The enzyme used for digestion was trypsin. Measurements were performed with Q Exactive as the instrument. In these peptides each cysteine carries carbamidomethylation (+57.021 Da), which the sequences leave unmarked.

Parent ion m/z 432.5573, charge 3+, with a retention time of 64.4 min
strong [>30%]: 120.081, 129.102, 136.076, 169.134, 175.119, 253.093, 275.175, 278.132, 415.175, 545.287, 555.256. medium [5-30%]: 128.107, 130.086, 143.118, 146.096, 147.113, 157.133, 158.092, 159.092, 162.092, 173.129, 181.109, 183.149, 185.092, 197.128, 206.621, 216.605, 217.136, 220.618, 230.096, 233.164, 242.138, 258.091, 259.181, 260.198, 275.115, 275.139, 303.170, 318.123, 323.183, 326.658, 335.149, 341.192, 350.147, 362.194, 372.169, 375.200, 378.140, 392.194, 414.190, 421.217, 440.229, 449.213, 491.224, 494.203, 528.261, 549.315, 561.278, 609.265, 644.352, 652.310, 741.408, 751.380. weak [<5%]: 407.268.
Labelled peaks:
y1	175.119
y2	335.149
y3^2	216.605
y4	545.287
y5	644.352
y6	741.408
b2	303.170
b3	440.229
b3^2	220.618
b4	555.256
b4^2	278.132
b5	652.310
b5^2	326.658
b6	751.380
b9^2	561.278
y1-NH3	158.092
y2-NH3	318.123
y3-H2O	414.190
y3-NH3	415.175
y4-NH3	528.261
a1	162.092
a2	275.175
int(PV-CO)	169.134
int(PV)	197.128
int(PC-CO)	230.096
int(HD)	253.093
int(PC)	258.091
int(HDP)	350.147
int(PVLP)	407.268
int(HDPV)	449.213
immonium Y	136.076
Top candidate: (+26)-YLHDPVLPCR [90%]
Mods: an acetaldehyde adduct on the N-terminus; Precursor mass error: +0.6 ppm; Intensity explained: 68%; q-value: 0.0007; Residues whose order the peaks leave open: Y1-L2